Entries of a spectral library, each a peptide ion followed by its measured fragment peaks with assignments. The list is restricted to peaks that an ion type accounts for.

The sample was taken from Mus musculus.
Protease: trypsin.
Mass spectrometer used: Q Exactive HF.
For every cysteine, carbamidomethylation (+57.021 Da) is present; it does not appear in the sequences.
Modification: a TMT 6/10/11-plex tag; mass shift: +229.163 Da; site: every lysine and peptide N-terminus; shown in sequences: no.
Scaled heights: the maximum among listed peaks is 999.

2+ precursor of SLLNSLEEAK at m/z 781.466
230.171  999 tag ion; 289.208  154 a(1); 315.167  47 int(LNS); 317.203  528 b(1); 376.276  351 y(1);
402.292  231 a(2); 412.277  60 b(2)-H2O; 430.287  461 b(2); 447.314  301 y(2); 515.377  82 a(3);
543.371  289 b(3); 576.357  186 y(3); 629.421  43 a(4); 657.414  269 b(4); 705.400  152 y(4);
716.450  78 a(5); 726.438  56 b(5)-H2O; 744.447  217 b(5); 772.956  51 precursor-NH3^2; 818.485  94 y(5);
829.538  63 a(6); 839.521  39 b(6)-H2O; 857.532  92 b(6); 905.517  117 y(6); 986.575  168 b(7);
1002.530  43 y(7)-NH3; 1019.559  139 y(7); 1115.617  114 b(8); 1132.644  78 y(8); 1186.652  42 b(9)
Confidence: confident